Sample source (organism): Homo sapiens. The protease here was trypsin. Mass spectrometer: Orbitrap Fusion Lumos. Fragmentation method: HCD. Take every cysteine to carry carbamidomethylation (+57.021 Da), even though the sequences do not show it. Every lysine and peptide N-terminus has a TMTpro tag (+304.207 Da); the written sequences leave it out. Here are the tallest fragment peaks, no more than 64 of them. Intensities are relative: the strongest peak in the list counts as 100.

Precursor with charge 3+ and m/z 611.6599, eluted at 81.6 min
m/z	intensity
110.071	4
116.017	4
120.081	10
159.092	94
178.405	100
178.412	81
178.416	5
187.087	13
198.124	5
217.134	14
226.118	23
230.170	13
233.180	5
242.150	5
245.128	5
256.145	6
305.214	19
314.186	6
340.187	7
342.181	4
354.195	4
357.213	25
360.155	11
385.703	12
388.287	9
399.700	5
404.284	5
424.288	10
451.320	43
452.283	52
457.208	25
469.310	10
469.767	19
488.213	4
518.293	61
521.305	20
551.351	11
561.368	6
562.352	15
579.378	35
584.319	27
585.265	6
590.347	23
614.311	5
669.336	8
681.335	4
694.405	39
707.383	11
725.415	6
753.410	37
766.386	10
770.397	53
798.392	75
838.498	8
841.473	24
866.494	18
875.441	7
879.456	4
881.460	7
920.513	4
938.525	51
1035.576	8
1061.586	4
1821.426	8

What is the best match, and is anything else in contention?
FCWPPFDQK 0.99

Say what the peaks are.
120.081 immonium F; 159.092 immonium W; 217.134 internal PF-CO; 245.128 internal PF; 305.214 tag ion; 342.181 internal PPF; 360.155 internal PFD; 424.288 a1+; 451.320 y1+; 452.283 b1+; 457.208 internal PPFD; 469.767 y5++; 488.213 internal PFDQ; 518.293 y6++; 561.368 y2-H2O+; 562.352 y2-NH3+; 579.378 y2+; 584.319 a2+; 585.265 internal PPFDQ; 694.405 y3+; 770.397 a3+; 798.392 b3+; 841.473 y4+; 920.513 y5-H2O+; 938.525 y5+; 1035.576 y6+

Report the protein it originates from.
HAUS augmin-like complex subunit 6 (HAUS6, Q7Z4H7), residues 76 to 84.

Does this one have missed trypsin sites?
No missed sites.

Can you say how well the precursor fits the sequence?
+0.1 ppm, based on a calculated m/z of 611.6598.

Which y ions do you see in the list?
y1, y2, y3, y4, y5 and y6.